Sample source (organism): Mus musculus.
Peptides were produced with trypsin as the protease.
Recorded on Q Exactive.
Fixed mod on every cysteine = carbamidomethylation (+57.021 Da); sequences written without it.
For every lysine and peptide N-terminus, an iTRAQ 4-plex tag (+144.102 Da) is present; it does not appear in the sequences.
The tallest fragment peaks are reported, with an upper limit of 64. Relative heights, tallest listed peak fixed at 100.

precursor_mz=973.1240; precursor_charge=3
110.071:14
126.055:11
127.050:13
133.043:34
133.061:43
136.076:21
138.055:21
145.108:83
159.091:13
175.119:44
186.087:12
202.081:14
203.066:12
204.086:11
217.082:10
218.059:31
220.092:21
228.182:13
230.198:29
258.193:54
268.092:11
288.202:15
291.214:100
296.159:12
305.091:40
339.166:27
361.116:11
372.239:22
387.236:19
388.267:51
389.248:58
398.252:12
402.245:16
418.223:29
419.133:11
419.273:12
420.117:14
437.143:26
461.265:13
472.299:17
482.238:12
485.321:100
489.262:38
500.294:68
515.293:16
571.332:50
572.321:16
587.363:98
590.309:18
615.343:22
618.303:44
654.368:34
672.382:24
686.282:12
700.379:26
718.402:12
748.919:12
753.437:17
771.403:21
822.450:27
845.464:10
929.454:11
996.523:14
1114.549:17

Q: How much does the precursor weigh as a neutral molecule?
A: Taking the proton mass 1.00728 off the m/z and then multiplying by 3 gives 2916.350 Da.

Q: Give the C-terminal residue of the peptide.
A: Asparagine, symbol N.

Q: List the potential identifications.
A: LNQATVTSNRPGLFYGQCSEICGSN
Estimated confidence: 99%
Lower-ranked matches: none in contention

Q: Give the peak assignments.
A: 133.061 = y1 | 220.092 = y2 | 437.143 = y4 | 258.193 = b1 | 372.239 = b2 | 500.294 = b3 | 571.332 = b4 | 672.382 = b5 | 615.343 = b10++ | 748.919 = b13++ | 822.450 = b14++ | 996.523 = b17++ | 202.081 = y2-H2O | 203.066 = y2-NH3 | 419.133 = y4-H2O | 420.117 = y4-NH3 | 654.368 = b5-H2O | 753.437 = b6-H2O | 230.198 = a1 | 472.299 = a3 | 305.091 = internal CGS | 133.043 = imm C(cam) | 136.076 = imm Y | 145.108 = cleaved tag

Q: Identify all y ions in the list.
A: y1, y2 and y4.

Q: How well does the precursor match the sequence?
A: Theoretical m/z 973.1278; mass error -3.9 ppm.

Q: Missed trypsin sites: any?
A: None.